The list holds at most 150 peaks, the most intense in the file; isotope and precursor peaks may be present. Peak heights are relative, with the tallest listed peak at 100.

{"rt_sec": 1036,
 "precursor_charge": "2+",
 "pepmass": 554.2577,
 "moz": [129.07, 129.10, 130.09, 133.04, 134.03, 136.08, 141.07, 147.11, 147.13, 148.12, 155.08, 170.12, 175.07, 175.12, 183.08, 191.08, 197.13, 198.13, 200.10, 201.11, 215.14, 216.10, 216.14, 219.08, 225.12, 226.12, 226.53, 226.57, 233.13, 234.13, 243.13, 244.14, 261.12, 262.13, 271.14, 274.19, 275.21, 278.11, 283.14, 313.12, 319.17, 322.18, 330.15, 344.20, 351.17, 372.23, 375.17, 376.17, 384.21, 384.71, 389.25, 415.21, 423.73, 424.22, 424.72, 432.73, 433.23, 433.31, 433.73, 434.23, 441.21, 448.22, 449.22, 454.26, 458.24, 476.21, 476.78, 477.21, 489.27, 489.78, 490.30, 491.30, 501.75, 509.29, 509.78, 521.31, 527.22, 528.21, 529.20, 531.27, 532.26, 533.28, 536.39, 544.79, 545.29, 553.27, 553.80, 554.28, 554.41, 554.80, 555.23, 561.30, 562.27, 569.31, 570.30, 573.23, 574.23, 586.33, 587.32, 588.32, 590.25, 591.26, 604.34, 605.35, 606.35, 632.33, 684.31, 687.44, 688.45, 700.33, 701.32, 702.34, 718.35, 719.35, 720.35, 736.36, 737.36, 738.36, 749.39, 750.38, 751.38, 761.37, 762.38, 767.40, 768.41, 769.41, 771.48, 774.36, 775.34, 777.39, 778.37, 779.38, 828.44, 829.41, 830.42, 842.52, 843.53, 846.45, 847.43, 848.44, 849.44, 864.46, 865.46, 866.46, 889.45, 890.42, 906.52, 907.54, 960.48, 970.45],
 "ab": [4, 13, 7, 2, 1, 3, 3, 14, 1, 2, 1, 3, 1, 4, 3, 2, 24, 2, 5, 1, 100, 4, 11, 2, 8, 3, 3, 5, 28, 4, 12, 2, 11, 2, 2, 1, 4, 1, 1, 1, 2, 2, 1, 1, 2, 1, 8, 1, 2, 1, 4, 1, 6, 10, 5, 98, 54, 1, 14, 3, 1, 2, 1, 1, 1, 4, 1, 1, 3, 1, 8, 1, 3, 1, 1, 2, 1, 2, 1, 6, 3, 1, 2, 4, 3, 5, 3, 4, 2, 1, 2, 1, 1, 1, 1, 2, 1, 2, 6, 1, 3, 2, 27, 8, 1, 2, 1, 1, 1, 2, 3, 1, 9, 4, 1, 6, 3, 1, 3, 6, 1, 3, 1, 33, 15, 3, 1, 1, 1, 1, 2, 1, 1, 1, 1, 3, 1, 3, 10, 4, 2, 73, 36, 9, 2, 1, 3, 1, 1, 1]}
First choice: M[+15.9949]AQEALESGR (fairly confident)
Calculated mass: 1106.5026 Da
Precursor mass error: -1.6 ppm
Bond coverage: 8 of 9
Protein match: Pyrimidine-nucleoside phosphorylase (deoA, A0ABX5QTC5)
Position in protein: 294-303
Interpreted peaks:
155.08  b2-CH4SO
175.12  y1
191.08  a2
219.08  b2
283.14  b3-CH4SO
319.17  y3
448.22  y4
449.22  y4 iso1
529.20  b5-H2O
561.30  y5
632.33  y6
761.37  y7
762.38  y7 iso1
960.48  y9

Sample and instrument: Source species: Fervidobacterium changbaicum. The sample: strain: CBS-1; genome: CP026721. Enzymatic digestion was performed using trypsin. Analysis was carried out on Orbitrap Exploris 480.